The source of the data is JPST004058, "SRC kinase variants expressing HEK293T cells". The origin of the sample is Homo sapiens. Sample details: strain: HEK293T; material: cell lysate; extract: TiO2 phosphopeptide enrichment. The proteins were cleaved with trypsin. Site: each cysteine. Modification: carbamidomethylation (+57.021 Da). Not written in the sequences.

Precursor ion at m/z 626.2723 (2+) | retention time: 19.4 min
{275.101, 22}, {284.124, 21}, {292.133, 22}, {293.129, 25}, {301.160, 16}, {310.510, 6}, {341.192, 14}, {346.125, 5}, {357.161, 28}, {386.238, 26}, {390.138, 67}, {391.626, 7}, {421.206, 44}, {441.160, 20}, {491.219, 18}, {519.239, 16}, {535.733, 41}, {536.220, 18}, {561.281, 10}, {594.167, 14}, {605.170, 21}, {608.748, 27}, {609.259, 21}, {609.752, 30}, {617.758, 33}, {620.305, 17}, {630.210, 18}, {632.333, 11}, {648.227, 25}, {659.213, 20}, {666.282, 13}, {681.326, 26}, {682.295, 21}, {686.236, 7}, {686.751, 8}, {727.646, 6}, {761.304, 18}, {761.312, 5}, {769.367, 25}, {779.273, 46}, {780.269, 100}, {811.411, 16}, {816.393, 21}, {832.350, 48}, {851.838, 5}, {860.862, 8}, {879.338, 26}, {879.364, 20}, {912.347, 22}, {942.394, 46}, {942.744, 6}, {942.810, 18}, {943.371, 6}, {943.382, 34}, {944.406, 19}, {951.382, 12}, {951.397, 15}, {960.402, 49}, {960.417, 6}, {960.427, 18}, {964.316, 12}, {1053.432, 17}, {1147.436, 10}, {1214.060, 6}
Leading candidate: YQQAEELY[Phospho]K
Estimated probability: 99%
Elemental formula: C53H79N12O21P
Intensity explained: 29%
Bond coverage: 4 of 8
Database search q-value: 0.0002
Observed mass: 1250.530 Da
Fragment ions: {"390.14": "y2", "761.31": "y5", "832.35": "y6", "960.40": "y7", "292.13": "b2", "491.22": "b4", "942.39": "y7-18", "943.38": "y7-17", "535.73": "y8-18^2", "536.22": "y8-17^2", "275.10": "b2-17", "617.76": "p-17^2"}